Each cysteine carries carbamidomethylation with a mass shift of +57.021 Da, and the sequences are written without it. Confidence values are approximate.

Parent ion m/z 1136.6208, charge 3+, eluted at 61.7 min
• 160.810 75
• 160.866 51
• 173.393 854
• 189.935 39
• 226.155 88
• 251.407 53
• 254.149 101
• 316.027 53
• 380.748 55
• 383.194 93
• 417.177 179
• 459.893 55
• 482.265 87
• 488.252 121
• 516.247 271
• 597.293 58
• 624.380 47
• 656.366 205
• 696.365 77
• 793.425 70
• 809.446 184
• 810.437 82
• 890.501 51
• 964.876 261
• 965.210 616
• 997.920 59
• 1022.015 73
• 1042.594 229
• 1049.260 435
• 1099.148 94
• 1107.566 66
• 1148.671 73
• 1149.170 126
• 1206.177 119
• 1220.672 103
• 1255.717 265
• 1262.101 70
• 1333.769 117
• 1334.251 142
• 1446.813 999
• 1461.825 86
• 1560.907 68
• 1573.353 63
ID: DFPGVPEGVVDVIPVDLVVGAILTAAAHPPESVK
Confidence: strong
Competing matches: n/a
Elemental formula: C157H251N37O47
Calculated monoisotopic mass: 3406.8388 Da
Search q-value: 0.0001
Protein match: Short chain dehydrogenase (FEAC_14400, A0A0D8FU45)
Location: 323-356
Taxon: Ferrimicrobium acidiphilum
Precursor neutral mass: 3406.841 Da
Residues the ladder does not order: D1-F2, P3-G4, P6-V9, P14-V19, G20-A21, T24-A27, P29-K34
Labelled peaks: {"PGV internal": 254.149, "GVPE internal": 383.194, "b4": 417.177, "PEGVV internal": 482.265, "a5": 488.252, "b5": 516.247, "PEGVVD internal": 597.293, "y6": 656.366, "y7": 793.425, "y21++": 1042.594, "y32+++": 1049.260, "y22++": 1099.148, "y11": 1107.566, "y23++": 1148.671, "y23++ isotope": 1149.170, "y24++": 1206.177, "y12": 1220.672, "y25++": 1255.717, "y13": 1333.769, "y29++": 1446.813, "y15": 1461.825}

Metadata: The sample is from Ferrimicrobium acidiphilum DSM 19497. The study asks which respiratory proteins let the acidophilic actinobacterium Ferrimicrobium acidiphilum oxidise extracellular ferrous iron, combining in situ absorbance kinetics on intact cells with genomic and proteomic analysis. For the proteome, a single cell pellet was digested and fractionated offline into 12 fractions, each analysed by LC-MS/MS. Sample details: run type: fraction series; strain: DSM 19497; material: cells; fraction: basic reverse phase fraction 06. Protease for the digest: trypsin. Acquired on Orbitrap Fusion with HCD.